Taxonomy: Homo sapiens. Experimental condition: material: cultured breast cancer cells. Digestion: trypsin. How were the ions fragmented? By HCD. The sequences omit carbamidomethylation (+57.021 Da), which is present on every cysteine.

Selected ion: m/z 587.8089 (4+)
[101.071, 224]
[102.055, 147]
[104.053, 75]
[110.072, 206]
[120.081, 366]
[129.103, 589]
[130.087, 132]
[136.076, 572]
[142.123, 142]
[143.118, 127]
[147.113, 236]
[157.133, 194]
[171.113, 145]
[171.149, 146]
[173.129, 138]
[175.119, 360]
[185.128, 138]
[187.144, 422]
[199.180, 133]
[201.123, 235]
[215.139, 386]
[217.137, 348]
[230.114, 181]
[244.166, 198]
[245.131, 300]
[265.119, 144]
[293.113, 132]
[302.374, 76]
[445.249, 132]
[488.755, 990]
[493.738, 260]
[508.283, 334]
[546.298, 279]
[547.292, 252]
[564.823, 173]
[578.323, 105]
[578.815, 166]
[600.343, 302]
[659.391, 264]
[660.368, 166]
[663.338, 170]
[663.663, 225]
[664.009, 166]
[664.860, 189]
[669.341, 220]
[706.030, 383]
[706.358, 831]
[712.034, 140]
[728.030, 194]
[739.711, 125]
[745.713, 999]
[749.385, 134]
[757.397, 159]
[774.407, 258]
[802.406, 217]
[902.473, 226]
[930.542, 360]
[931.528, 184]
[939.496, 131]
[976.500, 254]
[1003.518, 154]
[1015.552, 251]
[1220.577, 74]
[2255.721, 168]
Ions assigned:
- 175.119: y1 +R
- 547.292: y4 +EKD
- 660.368: y5 +L
- 774.407: y6 +N
- 902.473: y7 +Q
- 1015.552: y8 +I
- 508.283: y8²⁺
- 564.823: y9²⁺ +I
- 600.343: y10²⁺ +A
- 664.860: y11²⁺ +E
- 939.496: y15²⁺
- 1003.518: y16²⁺ +Q
- 669.341: y16³⁺
- 712.034: y17³⁺ +Q
- 745.713: y18³⁺ +T
- 215.139: b2 +IT
- 1220.577: b10
- 757.397: y6-NH3
- 187.144: a2
- 101.071: imm Q
- 102.055: imm E
- 136.076: imm Y
Candidate: ITQQEEKYEAIIQNLEKDR [secure]
Error: +1.9 ppm; Explained intensity: 38%; Bonds covered: 13 of 18; Observed mass: 2347.206 Da; Order not shown by the fragments: E5-Y8, E16-D18